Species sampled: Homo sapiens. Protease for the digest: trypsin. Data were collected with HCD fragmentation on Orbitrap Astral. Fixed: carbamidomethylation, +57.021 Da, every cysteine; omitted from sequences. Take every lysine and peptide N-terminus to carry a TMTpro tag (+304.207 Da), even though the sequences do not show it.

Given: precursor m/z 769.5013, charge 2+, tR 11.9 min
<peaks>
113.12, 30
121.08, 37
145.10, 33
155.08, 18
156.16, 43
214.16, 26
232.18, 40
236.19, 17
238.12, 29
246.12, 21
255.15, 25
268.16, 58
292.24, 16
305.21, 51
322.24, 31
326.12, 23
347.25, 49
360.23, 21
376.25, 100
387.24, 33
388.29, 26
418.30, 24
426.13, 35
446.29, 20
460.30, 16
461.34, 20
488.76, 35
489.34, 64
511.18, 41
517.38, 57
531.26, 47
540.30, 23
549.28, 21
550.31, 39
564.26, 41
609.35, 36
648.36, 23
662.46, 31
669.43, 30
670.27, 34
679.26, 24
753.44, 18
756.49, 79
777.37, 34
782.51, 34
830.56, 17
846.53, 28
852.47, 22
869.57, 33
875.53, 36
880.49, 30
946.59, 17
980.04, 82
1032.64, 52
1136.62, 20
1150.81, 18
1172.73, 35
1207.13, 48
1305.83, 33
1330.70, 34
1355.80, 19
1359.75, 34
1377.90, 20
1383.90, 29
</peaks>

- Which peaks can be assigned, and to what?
    669.43 y3 +FAK
  782.51 y4 +I
  376.25 b1 +A
  489.34 b2 +I
  756.49 b5 +PAV
  869.57 b6 +I
  1032.64 y7-17
  461.34 a2
  305.21 cleaved tag

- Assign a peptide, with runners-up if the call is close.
  AIPAVIFAK
ID confidence: fairly high, 95%

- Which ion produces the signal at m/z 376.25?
  m/z 376.25 = b1; the first residue (A), charge 1+.

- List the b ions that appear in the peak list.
  b1, b2, b5 and b6.

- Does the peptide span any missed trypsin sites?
  No missed cleavages.